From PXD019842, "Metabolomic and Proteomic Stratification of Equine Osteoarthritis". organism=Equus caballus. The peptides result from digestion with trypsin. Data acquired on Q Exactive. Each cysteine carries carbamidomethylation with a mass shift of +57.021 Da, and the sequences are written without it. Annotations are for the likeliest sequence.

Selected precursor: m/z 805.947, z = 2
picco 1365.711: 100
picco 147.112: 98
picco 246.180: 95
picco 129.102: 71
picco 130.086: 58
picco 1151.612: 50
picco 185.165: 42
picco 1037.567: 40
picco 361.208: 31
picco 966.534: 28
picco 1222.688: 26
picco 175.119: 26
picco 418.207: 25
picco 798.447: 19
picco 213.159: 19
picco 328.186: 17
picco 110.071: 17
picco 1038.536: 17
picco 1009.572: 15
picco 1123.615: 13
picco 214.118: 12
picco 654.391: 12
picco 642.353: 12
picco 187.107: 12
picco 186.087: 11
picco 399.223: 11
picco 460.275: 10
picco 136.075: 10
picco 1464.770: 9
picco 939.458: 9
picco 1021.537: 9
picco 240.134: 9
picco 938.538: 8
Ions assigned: 147.112 -> y1, 246.180 -> y2, 361.208 -> y3, 460.275 -> y4, 642.353 -> y13++, 213.159 -> b2, 328.186 -> b3, 399.223 -> b4, 654.391 -> b6, 798.447 -> b8, 966.534 -> b10, 1037.567 -> b11, 1151.612 -> b12, 1365.711 -> b14, 1464.770 -> b15, 129.102 -> y1-H2O, 130.086 -> y1-NH3, 185.165 -> a2, 938.538 -> a10, 1009.572 -> a11, 1123.615 -> a12, 186.087 -> internal AN, 214.118 -> internal NV, 240.134 -> internal PAA
Candidate peptides: {"VLDAVRGSPAANVDVK": "very high"}
Formula: C69H119N21O23; Matched intensity: 84%; Cleavages seen: 11 of 15; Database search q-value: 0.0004; Organism: Equus caballus; Neutral mass: 1609.879 Da